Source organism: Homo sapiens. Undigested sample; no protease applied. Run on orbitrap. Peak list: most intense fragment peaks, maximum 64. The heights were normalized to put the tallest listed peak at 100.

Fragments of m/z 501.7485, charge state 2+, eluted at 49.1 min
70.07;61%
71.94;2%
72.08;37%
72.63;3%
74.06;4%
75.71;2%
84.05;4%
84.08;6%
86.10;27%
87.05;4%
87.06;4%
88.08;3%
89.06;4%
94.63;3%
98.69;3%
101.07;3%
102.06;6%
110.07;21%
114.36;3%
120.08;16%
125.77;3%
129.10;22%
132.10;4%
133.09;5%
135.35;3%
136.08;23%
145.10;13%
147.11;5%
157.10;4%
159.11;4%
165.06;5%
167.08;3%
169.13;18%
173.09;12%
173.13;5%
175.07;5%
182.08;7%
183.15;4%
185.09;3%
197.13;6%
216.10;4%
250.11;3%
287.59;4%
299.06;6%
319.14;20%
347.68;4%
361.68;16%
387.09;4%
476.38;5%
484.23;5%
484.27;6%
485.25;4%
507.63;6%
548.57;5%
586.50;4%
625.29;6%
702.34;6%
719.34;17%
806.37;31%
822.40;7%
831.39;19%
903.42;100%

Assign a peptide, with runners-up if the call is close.
VPSSAELHY
Match confidence: secure

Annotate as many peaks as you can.
y1 (182.08), y2 (319.14), y6 (719.34), y7 (806.37), y8 (903.42), b2 (197.13), a2 (169.13), int(PS-CO) (157.10), int(PS-H2O) (167.08), int(SS) (175.07), int(PS) (185.09), imm(P) (70.07), imm(V) (72.08), imm(E-H2O) (84.05), imm(L/I) (86.10), imm(E) (102.06), imm(H) (110.07), imm(Y) (136.08)

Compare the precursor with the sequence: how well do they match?
A theoretical m/z of 501.7482 puts the error at +0.6 ppm.

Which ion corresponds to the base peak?
Assignment for m/z 903.42: y8, i.e. the last 8 residues (PSSAELHY), charge 1+.

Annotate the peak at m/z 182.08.
m/z 182.08 is labelled y1, which refers to the last residue (Y), charge 1+.

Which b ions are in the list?
b2.